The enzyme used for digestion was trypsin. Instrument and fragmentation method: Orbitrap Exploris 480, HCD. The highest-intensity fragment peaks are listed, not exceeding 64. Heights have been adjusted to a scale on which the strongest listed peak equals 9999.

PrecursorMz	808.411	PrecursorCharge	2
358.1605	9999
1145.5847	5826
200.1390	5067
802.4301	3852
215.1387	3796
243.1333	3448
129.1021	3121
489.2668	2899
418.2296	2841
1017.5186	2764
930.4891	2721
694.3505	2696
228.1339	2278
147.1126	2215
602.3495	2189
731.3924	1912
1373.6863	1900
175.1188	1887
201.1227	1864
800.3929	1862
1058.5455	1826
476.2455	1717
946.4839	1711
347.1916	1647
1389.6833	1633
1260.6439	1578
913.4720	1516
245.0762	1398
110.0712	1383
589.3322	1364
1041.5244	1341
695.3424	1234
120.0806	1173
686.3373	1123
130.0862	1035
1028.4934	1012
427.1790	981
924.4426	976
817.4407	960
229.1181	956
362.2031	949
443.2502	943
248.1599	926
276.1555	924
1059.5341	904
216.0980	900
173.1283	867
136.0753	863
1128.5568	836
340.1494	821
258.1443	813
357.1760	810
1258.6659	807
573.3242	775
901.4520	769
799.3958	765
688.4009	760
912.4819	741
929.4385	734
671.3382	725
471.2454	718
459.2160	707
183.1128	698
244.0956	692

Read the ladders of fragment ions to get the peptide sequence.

Neutral precursor mass: 1614.807 Da, from m/z 808.411 at charge 2+.

Reading from the C-terminal end, the y series starts at water plus a proton (19.018):
y1 147.1126: +128.0948 = K
y2 276.1555: +129.0429 = E
y3 347.1916: +71.0361 = A
y4 418.2296: +71.0380 = A
y5 489.2668: +71.0372 = A
y6 602.3495: +113.0827 = L/I
y7 731.3924: +129.0429 = perhaps E
y8 802.4301: +71.0377 = A
y9 930.4891: +128.0590 = Q
y10 1058.5455: +128.0564 = Q
y11 1145.5847: +87.0392 = S
y12 1258.6659: +113.0812 = L/I
y13 1373.6863: +115.0204 = D
Delta (MH+ - last y): 242.13 = a gap that may be E + L/I, or K + N (this step gives no order)

We read the b series from the N-terminus, starting from a proton (1.007):
b2 243.1333: +242.1260 = a gap that may be E + L/I, or K + N (this step gives no order)
b3 358.1605: +115.0272 = D
b4 471.2454: +113.0849 = L/I
b6 686.3373: +215.0919 = a gap that may be N + T, or Q + S (this step gives no order)

The steps fix [242.1260]DLSQQA[129.0429]LAAAEK, where a mass stands for residues that they leave open. L stands for leucine or isoleucine, which have the same mass.

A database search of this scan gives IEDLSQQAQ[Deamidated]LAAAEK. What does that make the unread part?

IE accounts for the 242.1260 gap (calc. 242.127).
Q[Deamidated] accounts for the 129.0429 gap (calc. 129.043).
Total: 1614.810 Da calculated, 1614.807 Da from the precursor.

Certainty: 99%
Annotation:
m/z 147.11: y1
m/z 276.16: y2
m/z 347.19: y3
m/z 418.23: y4
m/z 489.27: y5
m/z 602.35: y6
m/z 731.39: y7
m/z 802.43: y8
m/z 930.49: y9
m/z 1058.55: y10
m/z 1145.58: y11
m/z 1258.67: y12
m/z 1373.69: y13
m/z 243.13: b2
m/z 358.16: b3
m/z 471.25: b4
m/z 686.34: b6
m/z 129.10: y1-H2O
m/z 130.09: y1-NH3
m/z 258.14: y2-H2O
m/z 912.48: y9-H2O
m/z 1041.52: y10-NH3
m/z 1128.56: y11-NH3
m/z 340.15: b3-H2O
m/z 215.14: a2
m/z 443.25: a4
m/z 173.13: internal-LS-CO
m/z 183.11: internal-LS-H2O
m/z 201.12: internal-LS
m/z 216.10: internal-SQ
m/z 229.12: internal-DL
m/z 245.08: internal-ED